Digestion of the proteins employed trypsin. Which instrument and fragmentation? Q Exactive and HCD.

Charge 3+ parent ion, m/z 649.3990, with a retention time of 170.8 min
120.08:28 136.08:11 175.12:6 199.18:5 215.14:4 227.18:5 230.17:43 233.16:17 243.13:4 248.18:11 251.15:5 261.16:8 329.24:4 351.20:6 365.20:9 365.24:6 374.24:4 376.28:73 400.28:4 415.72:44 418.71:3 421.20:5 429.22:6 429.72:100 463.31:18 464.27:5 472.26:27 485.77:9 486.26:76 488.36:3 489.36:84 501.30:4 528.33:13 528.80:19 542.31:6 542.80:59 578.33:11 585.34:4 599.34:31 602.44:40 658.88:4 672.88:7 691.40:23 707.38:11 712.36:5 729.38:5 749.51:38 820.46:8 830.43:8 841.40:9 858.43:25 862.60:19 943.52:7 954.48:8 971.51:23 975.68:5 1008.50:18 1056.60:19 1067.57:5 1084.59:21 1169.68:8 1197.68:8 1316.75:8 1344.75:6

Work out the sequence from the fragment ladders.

Converting the precursor at m/z 649.3990 (3+) to neutral mass gives 1945.175 Da.

y fragments, read from the C-terminus, starting with one water and one proton (19.018):
y1 376.28: +357.26 = K(+229.16)
y2 489.36: +113.08 = L/I
y3 602.44: +113.08 = L/I
y4 749.51: +147.07 = F
y5 862.60: +113.09 = L/I
y6 975.68: +113.08 = L/I
Beyond the last y ion, up to the whole peptide (MH+): 970.50 = a stretch that the mass alone does not identify

The b series is read from the N-terminus and starts from a proton (1.007):
b2 501.30: +500.29 = a gap that may be D + R, after taking off the terminal +229.16 (this step gives no order)
b4 729.38: +228.08 = a gap that may be M + P, or N + N (this step gives no order)
b5 858.43: +129.05 = E
b6 971.51: +113.08 = L/I
b7 1084.59: +113.08 = L/I
b8 1197.68: +113.09 = L/I
b9 1344.75: +147.07 = F
Last b ion to MH+ minus water: 583.42 = a stretch that the mass alone does not identify

From these steps alone: [500.29][228.08]ELLLFLLK(+229.16). Read L as L or I.

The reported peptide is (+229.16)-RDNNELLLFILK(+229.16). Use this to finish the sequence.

(+229.16)-RD weighs 500.291, for the gap of 500.29.
NN weighs 228.086, for the gap of 228.08.
Total: 1945.177 Da calculated, 1945.175 Da from the precursor.

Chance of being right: 0.99
Fragment matches: b5(2+) 429.72; y2 489.36; b6(2+) 486.26; y1 376.28; b7(2+) 542.80; cleaved tag 230.17; y3 602.44; y4 749.51; b8(2+) 599.34; immonium F 120.08; b5 858.43; b6 971.51; b7 1084.59; a7 1056.60; y5 862.60; internal-LF-CO 233.16; b4(2+) 365.20; b5-NH3 841.40; a5 830.43; internal-LF 261.16; a9 1316.75; b8 1197.68; b6-NH3 954.48; a8 1169.68; a6 943.52; b9(2+) 672.88; b9 1344.75; internal-LL-CO 199.18; internal-LL 227.18; b4 729.38; b7-NH3 1067.57; b2(2+) 251.15; b4-NH3 712.36; b5-NH3(2+) 421.20; y6 975.68; internal-EL-CO 215.14; b2 501.30; internal-LLF 374.24; internal-EL 243.13